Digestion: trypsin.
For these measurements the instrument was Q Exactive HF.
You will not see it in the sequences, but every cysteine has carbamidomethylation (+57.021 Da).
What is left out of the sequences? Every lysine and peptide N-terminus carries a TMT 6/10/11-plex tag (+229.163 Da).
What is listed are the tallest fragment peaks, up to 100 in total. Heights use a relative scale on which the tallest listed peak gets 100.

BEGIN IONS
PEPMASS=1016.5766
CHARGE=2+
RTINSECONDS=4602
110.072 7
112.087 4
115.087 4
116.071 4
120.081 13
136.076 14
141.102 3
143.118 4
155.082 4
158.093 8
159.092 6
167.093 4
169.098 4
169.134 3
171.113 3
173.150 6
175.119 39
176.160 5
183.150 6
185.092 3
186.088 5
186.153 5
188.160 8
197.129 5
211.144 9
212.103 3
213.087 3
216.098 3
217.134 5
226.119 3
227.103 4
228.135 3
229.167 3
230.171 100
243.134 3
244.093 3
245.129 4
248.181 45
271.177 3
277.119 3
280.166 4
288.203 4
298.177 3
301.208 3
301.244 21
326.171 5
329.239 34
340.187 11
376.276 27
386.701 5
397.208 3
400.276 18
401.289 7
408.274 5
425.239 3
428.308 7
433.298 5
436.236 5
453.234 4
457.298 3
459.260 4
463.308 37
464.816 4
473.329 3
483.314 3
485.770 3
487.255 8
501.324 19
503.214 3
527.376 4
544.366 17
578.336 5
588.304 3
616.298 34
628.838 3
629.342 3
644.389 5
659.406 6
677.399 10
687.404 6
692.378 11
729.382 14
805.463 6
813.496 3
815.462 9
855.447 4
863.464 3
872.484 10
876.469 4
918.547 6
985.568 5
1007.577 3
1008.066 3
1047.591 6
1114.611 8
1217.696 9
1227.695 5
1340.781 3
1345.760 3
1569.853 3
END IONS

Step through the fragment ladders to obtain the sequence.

The precursor at m/z 1016.5766, charge 2+, has a neutral mass of 2031.139 Da.

y series read C-terminus first; origin at water plus a proton (19.018):
y1 376.276: +357.258 = K(+229.16)
y2 463.308: +87.032 = S
y3 578.336: +115.028 = D
y4 692.378: +114.042 = N
y5 805.463: +113.085 = L/I
y6 918.547: +113.084 = L/I
y7 1047.591: +129.044 = E
y9 1217.696: +170.105 = tentatively A + V, or G + L/I, order unknown
y10 1345.760: +128.064 = Q
Difference between MH+ and the last y ion: 686.39 = an unresolved gap

b series read N-terminus first; origin at a proton (1.007):
b1 329.239: +328.232 = V with the terminal +229.16
b2 400.276: +71.037 = A
b3 501.324: +101.048 = T
b4 687.404: +186.080 = W
b5 815.462: +128.058 = Q
b6 872.484: +57.022 = G
b7 985.568: +113.084 = L/I
b8 1114.611: +129.043 = E
b9 1227.695: +113.084 = L/I
b10 1340.781: +113.086 = L/I
b12 1569.853: +229.072 = tentatively D + N, order unknown
Spacing between the final b ion and MH+ minus water: 444.28 = tentatively K(+229.16) + S, order unknown

The sequence assigned to this spectrum is VATWQGIELINDSK, and its computed mass is 2031.141 Da. The steps do not tell L from I, so the letters chosen there are not shown by the ladders.

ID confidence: 99%
Interpreted peaks:
W immonium 159.092
intact tag 230.171
a1 301.244
b1 329.239
y1 376.276
b2 400.276
y2 463.308
a3 473.329
b3-H2O 483.314
b3 501.324
y3 578.336
a4 659.406
b4 687.404
y4 692.378
y5 805.463
b5 815.462
b6 872.484
y6 918.547
b7 985.568
p-H2O++ 1007.577
p-NH3++ 1008.066
y7 1047.591
b8 1114.611
y9 1217.696
b9 1227.695
b10 1340.781
y10 1345.760
b12 1569.853